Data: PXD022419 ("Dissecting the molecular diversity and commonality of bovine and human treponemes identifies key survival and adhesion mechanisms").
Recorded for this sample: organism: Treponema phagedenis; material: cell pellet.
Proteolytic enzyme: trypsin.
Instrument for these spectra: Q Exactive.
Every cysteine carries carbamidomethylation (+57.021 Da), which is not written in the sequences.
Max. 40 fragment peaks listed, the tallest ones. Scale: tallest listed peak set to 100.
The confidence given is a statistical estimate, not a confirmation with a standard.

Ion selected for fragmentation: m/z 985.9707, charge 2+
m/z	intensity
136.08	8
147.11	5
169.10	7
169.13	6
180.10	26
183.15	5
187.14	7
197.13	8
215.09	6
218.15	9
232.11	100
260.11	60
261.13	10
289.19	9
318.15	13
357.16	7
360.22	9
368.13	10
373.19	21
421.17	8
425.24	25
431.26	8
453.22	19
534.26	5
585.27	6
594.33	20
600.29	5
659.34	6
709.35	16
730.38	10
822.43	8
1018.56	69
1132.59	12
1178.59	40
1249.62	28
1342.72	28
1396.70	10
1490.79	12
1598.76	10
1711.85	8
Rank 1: CVLSDFACPVLDYAAAAK
Confidence: very high
Molecular formula: C87H135N21O27S2
Monoisotopic mass: 1969.9278 Da
Mass error: -0.5 ppm
Share of listed intensity explained: 73%
Bonds covered: 14 of 17
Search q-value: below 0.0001
From protein: DNA polymerase I (polA, A0A0B7H286)
Protein positions: 255-272
Peaks accounted for:
136.08	8	immonium Y
147.11	5	y1+
169.10	7	n/a
169.13	6	internal-PV-CO
180.10	26	n/a
183.15	5	n/a
187.14	7	n/a
197.13	8	internal-PV
215.09	6	n/a
218.15	9	y2+
232.11	100	a2+
260.11	60	b2+
261.13	10	n/a
289.19	9	y3+
318.15	13	n/a
357.16	7	internal-CPV
360.22	9	y4+
368.13	10	n/a
373.19	21	b3+
421.17	8	internal-SDFA
425.24	25	internal-PVLD
431.26	8	y5+
453.22	19	n/a
534.26	5	n/a
585.27	6	n/a
594.33	20	y6+
600.29	5	n/a
659.34	6	internal-PVLDYA
709.35	16	y7+
730.38	10	n/a
822.43	8	y8+
1018.56	69	y10+
1132.59	12	n/a
1178.59	40	y11+
1249.62	28	y12+
1342.72	28	n/a
1396.70	10	y13+
1490.79	12	n/a
1598.76	10	y15+
1711.85	8	y16+